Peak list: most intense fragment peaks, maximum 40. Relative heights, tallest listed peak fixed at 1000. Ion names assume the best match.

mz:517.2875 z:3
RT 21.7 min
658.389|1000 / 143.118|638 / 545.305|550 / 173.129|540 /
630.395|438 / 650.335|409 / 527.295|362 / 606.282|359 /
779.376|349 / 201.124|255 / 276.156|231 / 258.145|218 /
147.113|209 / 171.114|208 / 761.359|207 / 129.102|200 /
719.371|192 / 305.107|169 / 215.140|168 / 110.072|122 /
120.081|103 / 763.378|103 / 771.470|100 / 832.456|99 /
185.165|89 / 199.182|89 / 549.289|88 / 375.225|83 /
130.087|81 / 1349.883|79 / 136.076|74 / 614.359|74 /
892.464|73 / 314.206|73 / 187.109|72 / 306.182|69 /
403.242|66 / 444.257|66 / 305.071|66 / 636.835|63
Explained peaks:
147.113,y1 +K
276.156,y2 +E
375.225,y3 +V
549.289,y5 +SS
650.335,y6 +T
779.376,y7 +E
892.464,y8 +L
444.257,b4
545.305,b5 +T
658.389,b6 +L
771.470,b7 +L
129.102,y1-H2O
130.087,y1-NH3
258.145,y2-H2O
527.295,b5-H2O
630.395,a6
173.129,int. VT-CO
187.109,int. SV
201.124,int. VT
215.140,int. TL
Possible peptides:
#1 RVTSTLLETSSVEK [0.99]
Molecular formula: C65H116N18O25
Precursor mass error: +3.1 ppm
Explained intensity: 65%
Cleavages seen: 9 of 13
From protein: Proteasome subunit alpha type (SMACR_01694, A0A8S9A458)
Location: 53-66
Stretches of unproven order: R1-S4

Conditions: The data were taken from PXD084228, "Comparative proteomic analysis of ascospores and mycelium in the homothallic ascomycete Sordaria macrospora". The origin of the sample is Sordaria macrospora. The sample: genotype: wild type; medium: SWG medium. The protein sample was treated with trypsin for digestion. Setup: Q Exactive HF, HCD.